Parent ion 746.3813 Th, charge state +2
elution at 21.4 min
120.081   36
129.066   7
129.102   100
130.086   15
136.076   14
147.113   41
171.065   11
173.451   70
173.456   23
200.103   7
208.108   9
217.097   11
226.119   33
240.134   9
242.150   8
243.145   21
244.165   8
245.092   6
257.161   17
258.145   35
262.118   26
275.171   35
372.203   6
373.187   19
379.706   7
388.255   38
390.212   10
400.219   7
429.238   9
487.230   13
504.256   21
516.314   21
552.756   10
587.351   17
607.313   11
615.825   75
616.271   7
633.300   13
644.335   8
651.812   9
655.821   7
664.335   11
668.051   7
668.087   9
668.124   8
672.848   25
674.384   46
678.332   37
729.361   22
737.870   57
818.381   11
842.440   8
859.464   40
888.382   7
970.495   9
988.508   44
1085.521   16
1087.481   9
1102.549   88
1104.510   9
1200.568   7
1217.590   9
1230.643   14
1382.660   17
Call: FNKNENASAQLQK, very high, 99%
Modifications: none; Theoretical neutral mass: 1490.7478 Da; Cleavages seen: 11 of 12; Precursor neutral mass: 1490.748 Da; Order not shown by the fragments: N6-A7
Ions assigned: Imm-F = 120.08, y1-H2O = 129.10, y1-NH3 = 130.09, y1 = 147.11, int AQ = 200.10, int QL = 242.15, int NK = 243.15, b2-NH3 = 245.09, y2-H2O = 257.16, y2-NH3 = 258.15, b2 = 262.12, y2 = 275.17, b3-H2O = 372.20, b3-NH3 = 373.19, y3 = 388.26, b3 = 390.21, int SAQL = 400.22, b4-NH3 = 487.23, b4 = 504.26, y4 = 516.31, b10++ = 552.76, y5 = 587.35, y11-NH3++ = 607.31, y11++ = 615.83, b5-NH3 = 616.27, b5 = 633.30, y12++ = 672.85, y6 = 674.38, precursor-NH3++ = 737.87, b7 = 818.38, y8-NH3 = 842.44, y8 = 859.46, b8-NH3 = 888.38, y9-H2O = 970.50, y9 = 988.51, y10-NH3 = 1085.52, b10-NH3 = 1087.48, y10 = 1102.55, b10 = 1104.51, b11-NH3 = 1200.57, b11 = 1217.59, y11 = 1230.64

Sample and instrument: Species listed for the study: Sulfurospirillum multivorans and Sulfurospirillum cavolei NBRC 109482. Sample details: material: cells; extract: crude extract, short SDS gel cleanup. For digestion, trypsin was used. The instrument in this experiment was Orbitrap Fusion; ions were fragmented by HCD.